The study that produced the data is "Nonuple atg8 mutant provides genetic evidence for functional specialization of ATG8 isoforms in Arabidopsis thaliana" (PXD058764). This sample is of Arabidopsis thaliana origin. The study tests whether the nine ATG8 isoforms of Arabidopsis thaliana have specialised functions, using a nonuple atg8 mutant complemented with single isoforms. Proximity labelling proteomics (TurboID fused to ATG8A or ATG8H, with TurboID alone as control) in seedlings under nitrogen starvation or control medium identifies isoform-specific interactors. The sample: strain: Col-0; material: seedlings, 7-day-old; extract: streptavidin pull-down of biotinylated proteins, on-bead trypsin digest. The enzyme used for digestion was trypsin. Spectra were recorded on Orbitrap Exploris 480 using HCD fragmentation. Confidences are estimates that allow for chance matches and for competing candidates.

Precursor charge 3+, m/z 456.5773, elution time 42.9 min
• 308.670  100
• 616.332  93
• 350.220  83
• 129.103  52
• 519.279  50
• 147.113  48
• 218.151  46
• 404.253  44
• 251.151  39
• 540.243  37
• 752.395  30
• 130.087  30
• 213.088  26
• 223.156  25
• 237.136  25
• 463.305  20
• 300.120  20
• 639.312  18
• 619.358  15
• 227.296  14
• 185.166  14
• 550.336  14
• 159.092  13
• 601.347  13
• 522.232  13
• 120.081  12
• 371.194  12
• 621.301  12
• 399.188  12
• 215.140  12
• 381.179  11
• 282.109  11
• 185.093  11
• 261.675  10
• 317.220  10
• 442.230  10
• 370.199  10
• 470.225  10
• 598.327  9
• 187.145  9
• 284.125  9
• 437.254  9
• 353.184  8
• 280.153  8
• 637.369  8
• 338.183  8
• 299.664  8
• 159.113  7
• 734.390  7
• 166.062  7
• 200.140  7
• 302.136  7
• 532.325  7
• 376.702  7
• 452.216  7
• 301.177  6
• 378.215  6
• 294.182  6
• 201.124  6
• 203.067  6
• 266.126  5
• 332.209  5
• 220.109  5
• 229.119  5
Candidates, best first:
#1 IVHLSSDPDSVAK, 98%
Modified residues: none; Elemental formula: C59H98N16O21; Precursor mass error: +0.6 ppm; Observed mass: 1366.710 Da; Order not shown by the fragments: I1-H3
Peak labels: y1 +K at 147.113, y2 +A at 218.151, y3 +V at 317.220, y3(2+) at 159.113, y4 +S at 404.253, y5 +D at 519.279, y6 +P at 616.332, y6(2+) at 308.670, b3 +IVH at 350.220, b4 +L at 463.305, b5 +S at 550.336, b6 +S at 637.369, b7 +D at 752.395, b7(2+) at 376.702, y1-H2O at 129.103, y1-NH3 at 130.087, y2-H2O at 200.140, y2-NH3 at 201.124, y6-H2O at 598.327, y6-H2O(2+) at 299.664, b3-H2O at 332.209, b5-H2O at 532.325, b6-H2O at 619.358, b7-H2O at 734.390, a2 at 185.166, int. DP-CO at 185.093, int. SD at 203.067, int. DP at 213.088, int. HL-CO at 223.156, int. VH at 237.136, int. HL at 251.151, int. SDP-H2O at 282.109, int. DSV-H2O at 284.125, int. SDP at 300.120, int. DSV at 302.136, int. HLS at 338.183, int. PDSV at 399.188, int. VHLS at 437.254, int. PDSVA at 470.225